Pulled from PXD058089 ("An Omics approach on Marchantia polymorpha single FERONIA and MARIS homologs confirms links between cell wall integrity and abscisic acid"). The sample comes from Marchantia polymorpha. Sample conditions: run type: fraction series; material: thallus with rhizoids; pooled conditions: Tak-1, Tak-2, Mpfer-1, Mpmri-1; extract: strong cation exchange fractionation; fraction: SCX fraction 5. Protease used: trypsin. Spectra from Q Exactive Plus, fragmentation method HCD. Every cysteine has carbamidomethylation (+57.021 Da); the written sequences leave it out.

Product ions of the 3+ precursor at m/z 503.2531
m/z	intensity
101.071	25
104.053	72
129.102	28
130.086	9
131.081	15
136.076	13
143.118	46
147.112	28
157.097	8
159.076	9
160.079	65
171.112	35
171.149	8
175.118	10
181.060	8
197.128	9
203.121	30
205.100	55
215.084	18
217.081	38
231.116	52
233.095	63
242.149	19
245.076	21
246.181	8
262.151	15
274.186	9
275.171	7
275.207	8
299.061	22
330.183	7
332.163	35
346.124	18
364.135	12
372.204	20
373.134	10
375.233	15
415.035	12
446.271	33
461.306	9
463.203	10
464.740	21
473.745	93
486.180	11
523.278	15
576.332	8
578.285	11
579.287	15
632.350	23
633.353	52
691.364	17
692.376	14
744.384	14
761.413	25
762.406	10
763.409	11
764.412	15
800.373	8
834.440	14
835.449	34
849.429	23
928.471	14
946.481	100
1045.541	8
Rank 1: MTMVVPGTDDSVKK, firm, 99%
Matched intensity: 56%
Precursor neutral mass: 1506.737 Da
Peaks accounted for: 104.05 imm M; 129.10 y(1)-H2O; 130.09 y(1)-NH3; 131.08 internal-GT-CO; 147.11 y(1); 159.08 internal-GT; 197.13 internal-VP; 203.12 internal-MV-CO; 205.10 a(2); 215.08 b(2)-H2O; 217.08 internal-TD; 231.12 internal-MV; 233.10 b(2); 275.21 y(2); 330.18 internal-MVV; 332.16 internal-TMV; 346.12 b(3)-H2O; 364.14 b(3); 461.31 y(4); 463.20 b(4); 464.74 y(9)-H2O++; 473.75 y(9)++; 486.18 internal-PGTDD; 523.28 y(10)++; 576.33 y(5); 691.36 y(6); 849.43 y(8); 928.47 y(9)-H2O; 946.48 y(9); 1045.54 y(10)
Apparently also in the isolation window: DEQWALSR [z=2] - 175.12 y(1); 245.08 b(2); 262.15 y(2); 373.13 b(3); 375.23 y(3); 446.27 y(4); 632.35 y(5)